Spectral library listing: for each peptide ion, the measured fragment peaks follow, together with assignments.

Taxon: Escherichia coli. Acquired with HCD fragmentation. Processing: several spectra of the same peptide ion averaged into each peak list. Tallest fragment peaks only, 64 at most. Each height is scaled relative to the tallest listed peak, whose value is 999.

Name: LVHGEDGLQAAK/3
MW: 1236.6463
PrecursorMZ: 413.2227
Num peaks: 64
101.07 280 Q immonium
110.07 749 H immonium
115.09 73 AA-CO internal
120.08 203
129.10 929 y1-H2O
130.09 574 y1-NH3
136.08 311
143.08 81 AA internal
143.12 193
147.11 939 y1
154.10 103
155.08 113
159.08 76 GE-CO internal
166.06 111
172.11 67 QA-CO internal
175.12 149
182.09 204
185.17 109 a2
187.07 69 GE internal
195.09 197 HG internal
200.10 142 QA internal
200.12 154
200.14 142 y2-H2O
218.15 579 y2
220.11 86
237.13 262 VH internal
242.15 64 LQ internal
253.13 116
254.11 65
271.14 208 QAA internal
289.19 602 y3
306.12 69 HGE-H2O internal
322.15 66
324.13 128 HGE internal
332.21 75 b3-H2O
350.22 306 b3
379.20 90
388.21 334
397.21 93
399.24 415 y4-H2O
400.22 999 y4-NH3
407.24 80 b4
417.25 503 y4
423.20 68 VHGE internal
439.16 171 HGED internal
478.17 74
496.18 309
513.25 89 y10 2+
530.33 90 y5
536.28 124 b5
538.23 71
581.27 84
587.35 98 y6
595.25 112
609.26 158
623.24 118
633.30 67 b6-H2O
651.31 97 b6
680.34 187 a7
690.32 158 b7-H2O
708.33 911 b7
793.42 89 a8
821.42 108 b8
888.44 86 y9
Estimated confidence: high, 99%